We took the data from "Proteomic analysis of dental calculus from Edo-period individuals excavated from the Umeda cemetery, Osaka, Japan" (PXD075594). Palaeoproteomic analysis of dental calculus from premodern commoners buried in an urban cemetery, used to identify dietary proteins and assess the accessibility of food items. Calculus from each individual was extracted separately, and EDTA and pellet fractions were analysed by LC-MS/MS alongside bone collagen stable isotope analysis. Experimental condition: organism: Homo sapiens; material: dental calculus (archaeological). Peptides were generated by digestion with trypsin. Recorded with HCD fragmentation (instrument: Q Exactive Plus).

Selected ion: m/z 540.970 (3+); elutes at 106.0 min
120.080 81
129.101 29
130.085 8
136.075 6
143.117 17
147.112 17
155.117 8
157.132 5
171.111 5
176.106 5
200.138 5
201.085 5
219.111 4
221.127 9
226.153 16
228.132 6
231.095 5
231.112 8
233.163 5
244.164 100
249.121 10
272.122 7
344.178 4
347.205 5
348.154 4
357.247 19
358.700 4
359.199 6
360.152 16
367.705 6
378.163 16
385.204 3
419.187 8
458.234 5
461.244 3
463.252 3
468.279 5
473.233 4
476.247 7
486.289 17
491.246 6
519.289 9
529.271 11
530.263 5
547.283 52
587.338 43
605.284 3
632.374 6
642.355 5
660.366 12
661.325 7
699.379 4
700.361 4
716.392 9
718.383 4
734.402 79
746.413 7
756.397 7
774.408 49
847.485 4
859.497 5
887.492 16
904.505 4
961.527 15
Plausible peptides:
1. KFAEAIGGIFTELPK (high)
Modifications: none; Elemental formula: C77H121N17O21; Calculated monoisotopic mass: 1619.8923 Da; Matched intensity: 93%; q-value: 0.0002
Marked peaks: 120.080: F immonium; 129.101: y(1)-H2O; 130.085: y(1)-NH3; 143.117: int(IG-CO); 147.112: y(1); 171.111: int(IG); 201.085: int(AE); 219.111: int(FA); 221.127: int(FT-CO); 226.153: y(2)-H2O; 228.132: int(IGG); 231.095: int(TE); 231.112: int(FT-H2O); 244.164: y(2); 249.121: int(FT); 272.122: int(AEA); 344.178: int(TEL); 347.205: b(3); 348.154: int(FAE); 357.247: y(3); 358.700: y(6)-H2O^2; 359.199: b(7)^2; 360.152: int(FTE-H2O); 367.705: y(6)^2; 378.163: int(FTE); 385.204: int(AEAI); 419.187: int(FAEA); 458.234: b(4)-H2O; 468.279: y(4)-H2O; 476.247: b(4); 486.289: y(4); 491.246: int(IFTE); 519.289: a(5); 529.271: b(5)-H2O; 547.283: b(5); 587.338: y(5); 632.374: a(6); 642.355: b(6)-H2O; 660.366: b(6); 699.379: b(7)-H2O; 700.361: b(7)-NH3; 716.392: y(6)-H2O; 734.402: y(6); 746.413: a(8); 756.397: b(8)-H2O; 774.408: b(8); 847.485: y(7); 859.497: a(9); 887.492: b(9); 904.505: y(8); 961.527: y(9)